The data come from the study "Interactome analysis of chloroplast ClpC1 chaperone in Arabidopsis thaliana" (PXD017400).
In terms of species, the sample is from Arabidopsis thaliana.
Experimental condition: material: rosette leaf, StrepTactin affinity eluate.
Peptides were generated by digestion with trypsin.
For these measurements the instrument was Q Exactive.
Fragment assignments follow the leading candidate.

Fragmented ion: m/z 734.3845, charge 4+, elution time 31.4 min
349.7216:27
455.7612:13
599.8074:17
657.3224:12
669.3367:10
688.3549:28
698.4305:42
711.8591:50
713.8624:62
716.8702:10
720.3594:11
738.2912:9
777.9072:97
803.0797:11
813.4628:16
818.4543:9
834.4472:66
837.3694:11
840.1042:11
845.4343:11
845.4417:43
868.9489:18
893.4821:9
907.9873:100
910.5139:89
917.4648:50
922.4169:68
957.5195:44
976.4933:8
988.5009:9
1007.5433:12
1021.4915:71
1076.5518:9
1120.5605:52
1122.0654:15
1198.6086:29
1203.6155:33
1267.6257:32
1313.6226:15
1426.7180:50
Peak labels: y6 = 698.4305 | y6²⁺ = 349.7216 | y7 = 813.4628 | y8 = 910.5139 | y8²⁺ = 455.7612 | y10 = 1198.6086 | y10²⁺ = 599.8074 | y11 = 1313.6226 | y11²⁺ = 657.3224 | y12 = 1426.7180 | y12²⁺ = 713.8624 | y13²⁺ = 777.9072 | y14²⁺ = 834.4472 | y15²⁺ = 907.9873 | y16²⁺ = 957.5195 | y19²⁺ = 1122.0654 | y20²⁺ = 1203.6155 | y21³⁺ = 845.4417 | y23³⁺ = 917.4648 | y23⁴⁺ = 688.3549 | b8 = 922.4169 | b9 = 1021.4915 | b10 = 1120.5605 | b11 = 1267.6257 | b15²⁺ = 868.9489 | y8-NH3 = 893.4821 | y9-NH3 = 1007.5433
Shortlist:
- ALSEKYDDVVFLKLDC(+71.04)NPDNRPLAK: medium, 75%
- something unlisted: very low, 25%